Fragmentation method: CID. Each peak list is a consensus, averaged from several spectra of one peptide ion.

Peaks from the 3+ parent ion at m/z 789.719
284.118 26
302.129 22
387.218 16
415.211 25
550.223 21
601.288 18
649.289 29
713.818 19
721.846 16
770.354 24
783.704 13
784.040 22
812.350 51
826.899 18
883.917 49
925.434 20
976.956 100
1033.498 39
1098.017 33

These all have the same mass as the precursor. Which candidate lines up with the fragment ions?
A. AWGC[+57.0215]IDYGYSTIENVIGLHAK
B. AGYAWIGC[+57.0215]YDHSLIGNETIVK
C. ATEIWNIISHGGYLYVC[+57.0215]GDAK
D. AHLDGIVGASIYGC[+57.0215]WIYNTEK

C = ATEIWNIISHGGYLYVC[+57.0215]GDAK. How many b and y ions match? 0 for A, 0 for B, 15 for C and 0 for D.

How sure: 0.99
Annotation: [(976.956, "y(17)²⁺"), (812.350, "y(7)"), (883.917, "y(16)²⁺"), (1033.498, "y(18)²⁺"), (1098.017, "y(19)²⁺"), (649.289, "y(6)"), (284.118, "b(3)-H2O"), (415.211, "b(4)"), (770.354, "y(14)²⁺"), (784.040, "parent-NH3³⁺"), (302.129, "b(3)"), (550.223, "y(5)"), (925.434, "y(8)"), (713.818, "y(13)²⁺"), (826.899, "y(15)²⁺"), (601.288, "b(5)"), (721.846, "b(13)²⁺"), (387.218, "a(4)"), (783.704, "parent-H2O³⁺")]